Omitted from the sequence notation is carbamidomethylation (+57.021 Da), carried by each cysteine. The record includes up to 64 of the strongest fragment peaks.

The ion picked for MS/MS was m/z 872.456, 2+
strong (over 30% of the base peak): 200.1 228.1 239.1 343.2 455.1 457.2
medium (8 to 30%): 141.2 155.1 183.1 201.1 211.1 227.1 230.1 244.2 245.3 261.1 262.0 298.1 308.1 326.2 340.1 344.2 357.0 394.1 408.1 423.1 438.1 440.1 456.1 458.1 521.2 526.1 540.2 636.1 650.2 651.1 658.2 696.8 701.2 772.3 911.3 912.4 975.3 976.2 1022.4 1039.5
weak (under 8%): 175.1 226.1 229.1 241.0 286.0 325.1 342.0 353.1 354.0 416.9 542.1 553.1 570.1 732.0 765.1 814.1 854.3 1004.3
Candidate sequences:
* NINDIAKPIEDLM[Oxidation]NK (prob. 98%)
Elemental formula: C74H126N20O26S
Calculated monoisotopic mass: 1742.8873 Da
Share of listed intensity explained: 38%
Bonds covered: 10 of 14
Neutral mass: 1742.897 Da
Fragment assignments: 200.1 -> a2, 211.1 -> b2-NH3, 228.1 -> b2, 261.1 -> y2, 325.1 -> b3-NH3, 342.0 -> b3, 408.1 -> y3, 440.1 -> b4-NH3, 457.2 -> b4, 458.1 -> b4 iso1, 521.2 -> y4, 542.1 -> a5, 553.1 -> b5-NH3, 570.1 -> b5, 636.1 -> y5, 765.1 -> y6, 975.3 -> y8, 976.2 -> y8 iso1

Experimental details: Species in the dataset: Vibrio cholerae O1 biovar El Tor str. N16961 and Vibrio phage ICP1_2006_E. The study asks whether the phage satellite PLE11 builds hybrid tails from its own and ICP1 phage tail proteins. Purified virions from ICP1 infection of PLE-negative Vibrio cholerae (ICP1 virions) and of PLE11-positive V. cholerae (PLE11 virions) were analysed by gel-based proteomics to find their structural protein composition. Sample details: strain: ICP1_2006_Dha_E deltaCRISPR deltacas2-3; material: purified ICP1 virions; genotype: PLE-negative host; treatment: infection with ICP1_2006_Dha_E deltaCRISPR deltacas2-3 at MOI 2.5. Cleavage enzyme: trypsin. Acquired on Orbitrap Fusion Lumos with HCD. Low-resolution MS/MS; allow 0.5 m/z on fragment masses.